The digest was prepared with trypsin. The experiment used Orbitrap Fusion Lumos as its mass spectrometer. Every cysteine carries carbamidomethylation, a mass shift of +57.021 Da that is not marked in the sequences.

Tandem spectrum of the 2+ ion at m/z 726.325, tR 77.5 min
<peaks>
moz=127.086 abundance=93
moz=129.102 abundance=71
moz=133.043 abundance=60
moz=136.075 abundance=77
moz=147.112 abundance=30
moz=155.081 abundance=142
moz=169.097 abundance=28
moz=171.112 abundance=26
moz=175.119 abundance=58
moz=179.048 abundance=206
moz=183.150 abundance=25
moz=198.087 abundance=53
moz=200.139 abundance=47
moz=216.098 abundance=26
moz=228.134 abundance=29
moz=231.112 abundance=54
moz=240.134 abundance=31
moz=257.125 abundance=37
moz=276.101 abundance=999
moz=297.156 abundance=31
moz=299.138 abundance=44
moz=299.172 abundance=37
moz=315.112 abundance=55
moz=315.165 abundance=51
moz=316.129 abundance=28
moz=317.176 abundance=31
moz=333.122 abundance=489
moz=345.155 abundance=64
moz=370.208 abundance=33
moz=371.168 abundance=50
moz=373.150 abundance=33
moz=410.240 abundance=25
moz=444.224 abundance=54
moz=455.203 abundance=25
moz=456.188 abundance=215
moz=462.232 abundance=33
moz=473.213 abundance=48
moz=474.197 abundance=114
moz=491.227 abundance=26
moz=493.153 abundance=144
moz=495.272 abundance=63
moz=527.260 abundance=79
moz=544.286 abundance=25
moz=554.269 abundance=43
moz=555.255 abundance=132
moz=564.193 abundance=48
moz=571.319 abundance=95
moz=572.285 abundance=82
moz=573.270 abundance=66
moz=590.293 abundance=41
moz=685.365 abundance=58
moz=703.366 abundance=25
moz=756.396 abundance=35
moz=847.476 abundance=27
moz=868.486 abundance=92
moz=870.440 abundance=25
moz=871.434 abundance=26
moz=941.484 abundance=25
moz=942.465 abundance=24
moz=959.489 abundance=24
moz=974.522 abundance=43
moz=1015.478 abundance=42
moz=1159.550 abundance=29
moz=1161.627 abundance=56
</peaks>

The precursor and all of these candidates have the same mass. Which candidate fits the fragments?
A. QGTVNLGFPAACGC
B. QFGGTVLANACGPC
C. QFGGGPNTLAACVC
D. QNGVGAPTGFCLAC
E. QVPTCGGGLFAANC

Chosen: B (QFGGTVLANACGPC). Ion matches (b and y): 1 for A, 8 for B, 1 for C, 2 for D and 3 for E.

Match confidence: secure, 99%
Labelled peaks:
internal-GP-CO 127.086
immonium C(cam) 133.043
internal-GP 155.081
y1 179.048
internal-GGT-H2O 198.087
internal-GGT 216.098
internal-ANA 257.125
y2 276.101
internal-LAN 299.172
y3-H2O 315.112
internal-GGTV 315.165
b3-NH3 316.129
y3 333.122
internal-LANA 370.208
b4-NH3 373.150
b5-H2O 473.213
b5-NH3 474.197
b5 491.227
y4 493.153
y5 564.193
b6-H2O 572.285
b6-NH3 573.270
b6 590.293
b7-H2O 685.365
b8-H2O 756.396
b9-H2O 870.440
b9-NH3 871.434
b10-H2O 941.484
b10-NH3 942.465
b10 959.489